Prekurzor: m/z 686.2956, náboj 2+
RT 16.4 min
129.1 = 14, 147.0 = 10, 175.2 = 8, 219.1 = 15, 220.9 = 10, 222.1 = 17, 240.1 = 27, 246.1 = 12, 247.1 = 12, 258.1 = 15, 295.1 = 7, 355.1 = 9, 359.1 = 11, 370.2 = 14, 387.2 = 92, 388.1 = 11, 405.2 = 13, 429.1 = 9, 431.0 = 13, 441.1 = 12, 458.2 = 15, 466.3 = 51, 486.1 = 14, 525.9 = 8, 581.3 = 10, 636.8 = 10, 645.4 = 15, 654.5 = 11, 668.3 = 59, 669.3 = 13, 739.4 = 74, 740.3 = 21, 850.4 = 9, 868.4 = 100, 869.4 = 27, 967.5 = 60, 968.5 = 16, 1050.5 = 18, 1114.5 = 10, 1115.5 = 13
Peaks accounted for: 175.2 -> y1 | 240.1 -> b2-18 | 246.1 -> y2 | 258.1 -> b2 | 370.2 -> y7^2 | 387.2 -> b3-18 | 405.2 -> b3 | 466.3 -> y4 | 581.3 -> y5 | 668.3 -> y6 | 669.3 -> y6 M+1 | 739.4 -> y7 | 740.3 -> y7 M+1 | 850.4 -> y8-18 | 868.4 -> y8 | 869.4 -> y8 M+1 | 967.5 -> y9 | 968.5 -> y9 M+1 | 1114.5 -> y10
Proposed peptide: EQM(+15.99)VEASDGYAR [99%]
Modified residues: oxidation on M3 | Calculated mass: 1370.5772 Da | Precursor mass error: -0.4 ppm | Intensity explained: 71% | Cleavages seen: 9 of 11 | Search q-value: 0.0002 | Source protein: Large ribosomal subunit protein bL9 (rplI, B8I4B5) | Neutral mass: 1370.577 Da | Order not shown by the fragments: E1-Q2, G9-Y10

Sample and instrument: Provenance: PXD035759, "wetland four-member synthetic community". Experimental condition: organism: Ruminiclostridium cellulolyticum + Desulfovibrio vulgaris + Methanospirillum hungatei + Methanosaeta concilii; strain: H10 + Hildenborough + JF-1 + GP6; material: cells (quad-culture cell pellet); medium: modified VM medium with 10 g/L cellulose. Proteins were cut into peptides with trypsin. Instrument: LTQ Orbitrap Elite, HCD. Fragment tolerance: 0.5 m/z.